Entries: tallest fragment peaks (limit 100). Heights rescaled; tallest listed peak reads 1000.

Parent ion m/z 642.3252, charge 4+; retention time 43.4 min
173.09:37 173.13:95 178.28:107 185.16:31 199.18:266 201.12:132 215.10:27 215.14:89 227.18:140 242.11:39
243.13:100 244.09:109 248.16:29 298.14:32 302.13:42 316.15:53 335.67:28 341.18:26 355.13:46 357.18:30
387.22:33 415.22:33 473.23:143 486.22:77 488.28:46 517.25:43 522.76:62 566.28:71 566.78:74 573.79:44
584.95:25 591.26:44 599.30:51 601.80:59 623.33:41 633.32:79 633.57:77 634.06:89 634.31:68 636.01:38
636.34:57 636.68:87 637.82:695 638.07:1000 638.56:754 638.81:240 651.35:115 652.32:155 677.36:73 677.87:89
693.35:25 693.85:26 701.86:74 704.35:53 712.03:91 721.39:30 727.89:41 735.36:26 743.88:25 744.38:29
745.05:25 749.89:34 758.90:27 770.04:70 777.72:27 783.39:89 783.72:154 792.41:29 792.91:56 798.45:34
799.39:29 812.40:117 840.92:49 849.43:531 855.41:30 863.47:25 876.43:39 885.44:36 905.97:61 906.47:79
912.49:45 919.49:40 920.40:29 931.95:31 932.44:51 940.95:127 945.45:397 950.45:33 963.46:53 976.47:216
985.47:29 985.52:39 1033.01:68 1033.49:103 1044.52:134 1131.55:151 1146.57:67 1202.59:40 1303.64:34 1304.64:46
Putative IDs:
#1 ISDVMTKEELVTASVGTTLDEAEK - 0.90
Modified residues: none | Calculated mass: 2565.2731 Da | Precursor error: -0.6 ppm | Bonds covered: 9 of 23 | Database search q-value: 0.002 | Observed mass: 2565.272 Da
Peak assignments:
* 591.26 = y5
* 704.35 = y6 +L
* 963.46 = y9 +GTT
* 201.12 = b2 +IS
* 316.15 = b3 +D
* 415.22 = b4 +V
* 1033.49 = b9
* 517.25 = b9^2
* 1146.57 = b10 +L
* 573.79 = b10^2
* 623.33 = b11^2 +V
* 945.45 = y9-H2O
* 473.23 = y9-H2O^2
* 1044.52 = y10-H2O
* 522.76 = y10-H2O^2
* 1131.55 = y11-H2O
* 566.28 = y11-H2O^2
* 1202.59 = y12-H2O
* 601.80 = y12-H2O^2
* 1303.64 = y13-H2O
* 652.32 = y13-H2O^2
* 701.86 = y14-H2O^2
* 298.14 = b3-H2O
* 743.88 = b14-H2O^2
* 173.13 = a2
* 387.22 = a4
* 637.82 = parent-H2O^4
* 638.07 = parent-NH3^4
* 173.09 = int(TA)
* 215.10 = int(DV)
* 215.14 = int(TL)
* 243.13 = int(EL)
* 302.13 = int(SDV)
* 566.78 = y11-H2O^2+i
* 744.38 = b14-H2O^2+i
* 1304.64 = y13-H2O+i

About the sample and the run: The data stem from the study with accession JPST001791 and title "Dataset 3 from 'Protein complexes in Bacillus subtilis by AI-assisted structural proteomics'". Sample from Bacillus subtilis subsp. subtilis str. 168. Sample details: strain: 168; material: cells, soluble proteome; treatment: in-cell crosslinking with DSSO; extract: crosslinked peptides enriched by cation exchange and size exclusion chromatography. Digestion protease: trypsin. For these measurements the instrument was Orbitrap Fusion Lumos.